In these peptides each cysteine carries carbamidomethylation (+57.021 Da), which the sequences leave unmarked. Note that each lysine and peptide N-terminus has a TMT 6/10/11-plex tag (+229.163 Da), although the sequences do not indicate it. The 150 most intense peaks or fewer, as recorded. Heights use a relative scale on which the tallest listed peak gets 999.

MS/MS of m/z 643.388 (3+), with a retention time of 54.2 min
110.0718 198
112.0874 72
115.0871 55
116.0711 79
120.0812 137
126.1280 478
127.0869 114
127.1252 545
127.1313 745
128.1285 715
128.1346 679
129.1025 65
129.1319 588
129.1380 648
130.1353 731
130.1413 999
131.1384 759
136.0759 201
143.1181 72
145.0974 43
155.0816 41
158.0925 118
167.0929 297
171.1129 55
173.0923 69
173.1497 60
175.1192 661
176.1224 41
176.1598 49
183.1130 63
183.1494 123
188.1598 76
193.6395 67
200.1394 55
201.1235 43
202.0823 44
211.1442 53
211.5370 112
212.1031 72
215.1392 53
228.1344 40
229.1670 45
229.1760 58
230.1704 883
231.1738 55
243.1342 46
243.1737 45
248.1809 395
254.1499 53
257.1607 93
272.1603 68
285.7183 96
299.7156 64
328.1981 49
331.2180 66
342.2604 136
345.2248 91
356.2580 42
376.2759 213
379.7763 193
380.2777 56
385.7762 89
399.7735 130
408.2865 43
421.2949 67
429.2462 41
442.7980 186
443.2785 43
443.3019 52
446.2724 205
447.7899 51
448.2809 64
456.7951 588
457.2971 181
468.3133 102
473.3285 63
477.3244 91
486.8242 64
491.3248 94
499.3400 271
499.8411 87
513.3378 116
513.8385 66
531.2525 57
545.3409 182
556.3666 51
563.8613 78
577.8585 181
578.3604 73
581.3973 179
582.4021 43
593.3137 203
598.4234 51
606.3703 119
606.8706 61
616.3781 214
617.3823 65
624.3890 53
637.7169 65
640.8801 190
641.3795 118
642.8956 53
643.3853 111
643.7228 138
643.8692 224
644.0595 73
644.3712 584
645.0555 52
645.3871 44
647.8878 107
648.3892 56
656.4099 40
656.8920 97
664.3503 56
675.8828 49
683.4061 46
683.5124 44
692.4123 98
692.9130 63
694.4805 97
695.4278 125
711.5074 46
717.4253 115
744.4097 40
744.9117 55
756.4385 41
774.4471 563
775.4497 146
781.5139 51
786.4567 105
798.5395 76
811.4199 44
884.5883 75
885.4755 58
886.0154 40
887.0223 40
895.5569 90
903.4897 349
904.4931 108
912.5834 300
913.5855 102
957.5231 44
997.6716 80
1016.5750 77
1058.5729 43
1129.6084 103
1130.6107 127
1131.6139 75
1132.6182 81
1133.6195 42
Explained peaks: 112.0874 is imm R-NH3 | 126.1280 is reporter ion | 127.1252 is reporter ion | 127.1313 is reporter ion | 128.1285 is reporter ion | 128.1346 is reporter ion | 129.1319 is reporter ion | 129.1380 is reporter ion | 130.1353 is reporter ion | 130.1413 is reporter ion | 131.1384 is reporter ion | 143.1181 is int(AV-CO) | 145.0974 is int(TA-CO) | 155.0816 is int(TA-H2O) | 158.0925 is y1-NH3 | 171.1129 is int(AV) | 173.0923 is int(TA) | 175.1192 is y1 | 176.1224 is y1 iso1 | 183.1130 is int(LS-H2O) | 193.6395 is b1 2+ | 200.1394 is int(NL-CO) | 201.1235 is int(LS) | 202.0823 is int(SN) | 215.1392 is int(LE-CO) | 228.1344 is int(NL) | 230.1704 is cleaved tag | 231.1738 is cleaved tag iso1 | 243.1342 is int(LE) | 243.1737 is b2 2+ | 254.1499 is int(TAV-H2O) | 257.1607 is y2-NH3 | 272.1603 is int(TAV) | 299.7156 is b3 2+ | 328.1981 is y3-NH3 | 345.2248 is y3 | 356.2580 is b4 2+ | 399.7735 is b5 2+ | 429.2462 is y4-NH3 | 446.2724 is y4 | 447.7899 is b6-H2O 2+ | 448.2809 is b6-NH3 2+ | 456.7951 is b6 2+ | 457.2971 is b6 2+ iso1 | 468.3133 is b2-NH3 | 513.3378 is b7 2+ | 513.8385 is b7 2+ iso1 | 545.3409 is y5 | 577.8585 is b8 2+ | 578.3604 is b8 2+ iso1 | 581.3973 is b3-NH3 | 582.4021 is b3-NH3 iso1 | 598.4234 is b3 | 606.3703 is b9 2+ | 606.8706 is b9 2+ iso1 | 616.3781 is y6 | 617.3823 is y6 iso1 | 637.7169 is p-NH3 3+ | 643.3853 is p 3+ | 643.7228 is p 3+ iso1 | 644.0595 is p 3+ iso2 | 647.8878 is b10-H2O 2+ | 648.3892 is b10-H2O 2+ iso1 | 656.8920 is b10 2+ | 683.4061 is b11-H2O 2+ | 683.5124 is a4 | 692.4123 is b11 2+ | 692.9130 is b11 2+ iso1 | 694.4805 is b4-NH3 | 711.5074 is b4 | 717.4253 is y7 | 756.4385 is y8-H2O | 774.4471 is y8 | 775.4497 is y8 iso1 | 781.5139 is b5-NH3 | 798.5395 is b5 | 884.5883 is a6 | 885.4755 is y9-H2O | 895.5569 is b6-NH3 | 903.4897 is y9 | 904.4931 is y9 iso1 | 912.5834 is b6 | 913.5855 is b6 iso1 | 1016.5750 is y10 | 1130.6107 is y11 | 1131.6139 is y11 iso1 | 1132.6182 is y11 iso2 | 1133.6195 is y11 iso3
Assignment: RVLLSNLEGTAVTAVR [99%]
Modified residues: only the fixed ones
Formula: C81[13C]4H151N24[15N]O25
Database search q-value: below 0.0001
Protein match: DNA-directed RNA polymerase subunit alpha (rpoA, Q31L30)
Apparently also in the isolation window: TFDAFTK (2+), giving 376.2759 is y1 | 477.3244 is y2 | 593.3137 is b3 | 624.3890 is y3 | 664.3503 is b4 | 695.4278 is y4 | 811.4199 is b5 | 957.5231 is y6

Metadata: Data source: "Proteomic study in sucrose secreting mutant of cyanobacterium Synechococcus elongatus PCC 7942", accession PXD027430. The sample originates from Synechococcus elongatus PCC 7942 = FACHB-805. The sample: strain: PCC 7942. Protein digestion was performed with trypsin. Mass spectrometer: Q Exactive HF.